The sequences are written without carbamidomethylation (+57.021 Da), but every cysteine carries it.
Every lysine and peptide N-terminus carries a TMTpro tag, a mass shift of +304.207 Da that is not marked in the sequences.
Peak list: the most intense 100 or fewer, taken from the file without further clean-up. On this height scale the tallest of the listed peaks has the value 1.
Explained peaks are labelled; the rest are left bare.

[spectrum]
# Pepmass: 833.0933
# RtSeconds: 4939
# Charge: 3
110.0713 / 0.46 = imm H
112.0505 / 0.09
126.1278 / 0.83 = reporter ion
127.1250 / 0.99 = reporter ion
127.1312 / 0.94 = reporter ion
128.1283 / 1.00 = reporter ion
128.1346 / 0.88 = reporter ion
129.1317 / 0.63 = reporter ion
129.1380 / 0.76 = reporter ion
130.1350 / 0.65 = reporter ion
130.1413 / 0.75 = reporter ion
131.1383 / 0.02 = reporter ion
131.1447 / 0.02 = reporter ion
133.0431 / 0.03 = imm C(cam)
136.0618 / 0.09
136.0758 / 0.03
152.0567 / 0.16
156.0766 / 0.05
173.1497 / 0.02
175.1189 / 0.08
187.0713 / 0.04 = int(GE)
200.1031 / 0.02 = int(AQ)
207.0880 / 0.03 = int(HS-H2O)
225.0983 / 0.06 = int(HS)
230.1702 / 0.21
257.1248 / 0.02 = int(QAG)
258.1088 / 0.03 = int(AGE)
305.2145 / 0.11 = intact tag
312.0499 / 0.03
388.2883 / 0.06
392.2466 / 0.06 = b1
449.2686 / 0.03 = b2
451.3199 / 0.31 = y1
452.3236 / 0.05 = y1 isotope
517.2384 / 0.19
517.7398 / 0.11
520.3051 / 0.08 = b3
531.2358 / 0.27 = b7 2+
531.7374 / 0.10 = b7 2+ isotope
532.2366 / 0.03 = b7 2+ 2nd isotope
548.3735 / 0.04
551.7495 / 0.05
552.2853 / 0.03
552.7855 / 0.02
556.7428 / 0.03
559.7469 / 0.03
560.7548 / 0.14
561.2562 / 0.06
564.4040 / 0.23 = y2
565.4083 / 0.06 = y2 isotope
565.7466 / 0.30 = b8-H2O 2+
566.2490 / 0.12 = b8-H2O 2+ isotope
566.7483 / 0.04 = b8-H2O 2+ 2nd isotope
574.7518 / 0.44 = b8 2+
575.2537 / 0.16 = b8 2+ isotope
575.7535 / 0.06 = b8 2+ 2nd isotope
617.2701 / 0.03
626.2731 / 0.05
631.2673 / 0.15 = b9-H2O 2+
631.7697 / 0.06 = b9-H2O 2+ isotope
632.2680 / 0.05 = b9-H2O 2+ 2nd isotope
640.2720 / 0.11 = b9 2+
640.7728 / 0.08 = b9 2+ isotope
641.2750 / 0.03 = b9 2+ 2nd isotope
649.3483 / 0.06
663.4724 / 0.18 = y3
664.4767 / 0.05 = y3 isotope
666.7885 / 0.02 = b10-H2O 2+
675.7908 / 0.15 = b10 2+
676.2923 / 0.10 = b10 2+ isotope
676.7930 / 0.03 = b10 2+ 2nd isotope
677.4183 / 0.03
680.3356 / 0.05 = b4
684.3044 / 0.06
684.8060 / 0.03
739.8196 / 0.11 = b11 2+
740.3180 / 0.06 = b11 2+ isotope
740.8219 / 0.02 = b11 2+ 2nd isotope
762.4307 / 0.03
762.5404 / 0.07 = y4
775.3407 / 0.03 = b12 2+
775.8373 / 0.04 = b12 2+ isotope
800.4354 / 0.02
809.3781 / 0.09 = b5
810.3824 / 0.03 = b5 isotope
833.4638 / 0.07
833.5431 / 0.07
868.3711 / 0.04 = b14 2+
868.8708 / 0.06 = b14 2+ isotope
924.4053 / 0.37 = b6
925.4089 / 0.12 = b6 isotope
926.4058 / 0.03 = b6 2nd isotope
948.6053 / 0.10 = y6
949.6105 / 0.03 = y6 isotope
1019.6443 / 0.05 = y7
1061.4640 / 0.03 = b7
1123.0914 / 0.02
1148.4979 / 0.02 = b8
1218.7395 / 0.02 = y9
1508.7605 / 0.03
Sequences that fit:
#1 SGACEDHSMAQAGEVVLK [0.99]
Chemical formula: C92[13C]14H175N25[15N]4O35S2 | Monoisotopic mass: 2496.2598 Da | Matched intensity: 87% | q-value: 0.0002 | Taxon: Homo sapiens | Precursor neutral mass: 2496.258 Da | Residues whose order the peaks leave open: G13-E14

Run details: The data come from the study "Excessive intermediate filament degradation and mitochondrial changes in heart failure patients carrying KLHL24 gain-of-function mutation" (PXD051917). The sample was sourced from Homo sapiens. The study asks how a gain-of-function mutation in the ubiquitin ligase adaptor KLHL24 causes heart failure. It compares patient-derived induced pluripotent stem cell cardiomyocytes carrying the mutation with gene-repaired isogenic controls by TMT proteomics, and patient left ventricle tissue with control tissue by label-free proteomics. Digest: trypsin. How were the spectra acquired? On Orbitrap Exploris 480, using HCD.